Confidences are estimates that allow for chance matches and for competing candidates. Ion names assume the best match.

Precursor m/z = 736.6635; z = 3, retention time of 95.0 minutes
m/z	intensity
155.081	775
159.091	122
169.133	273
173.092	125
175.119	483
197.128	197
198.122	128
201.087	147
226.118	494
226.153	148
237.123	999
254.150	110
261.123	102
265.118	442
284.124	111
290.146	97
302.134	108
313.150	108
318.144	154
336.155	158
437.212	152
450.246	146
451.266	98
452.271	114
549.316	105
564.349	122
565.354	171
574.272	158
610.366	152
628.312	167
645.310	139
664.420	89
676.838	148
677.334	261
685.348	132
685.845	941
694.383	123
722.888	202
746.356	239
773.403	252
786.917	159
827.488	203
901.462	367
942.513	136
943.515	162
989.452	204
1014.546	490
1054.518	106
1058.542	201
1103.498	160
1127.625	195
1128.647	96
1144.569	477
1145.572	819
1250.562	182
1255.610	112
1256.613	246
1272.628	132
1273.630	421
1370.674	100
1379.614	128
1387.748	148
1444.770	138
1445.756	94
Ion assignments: y1 +R at 175.119, y2 +D at 290.146, y3 +F at 437.212, y4 +H at 574.272, y5 +A at 645.310, y6 +T at 746.356, y8 +GW at 989.452, y9 +N at 1103.498, y10 +F at 1250.562, y11 +E at 1379.614, b2 +GP at 155.081, b3 +V at 254.150, a3 at 226.153, TAE-H2O internal at 284.124, TAE internal at 302.134, imm. W at 159.091
Candidate: GPVSSGGDTAEFNGWTAHFDR [0.99]
Molecular formula: C96H134N28O33
Calculated mass: 2206.9668 Da
Error: +0.8 ppm
Matched intensity: 23%
Cleavages seen: 12 of 20
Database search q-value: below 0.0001
Measured neutral mass: 2206.969 Da
Probably co-isolated: TYAETAGAGPYILQSHVQFR (3+), giving b2 at 265.118, b3 at 336.155, y3 at 450.246, y4 at 549.316, y6 at 773.403, y7 at 901.462, y8 at 1014.546, y9 at 1127.625, y11 at 1387.748, y12 at 1444.770

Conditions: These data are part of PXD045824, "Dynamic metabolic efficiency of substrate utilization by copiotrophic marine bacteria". Species listed for the study: Alteromonas macleodii and Ruegeria pomeroyi DSS-3. Sample conditions: strain: DSS-3; material: cells; medium: acetate. The sample was digested using trypsin. The measurements were made on Orbitrap Fusion.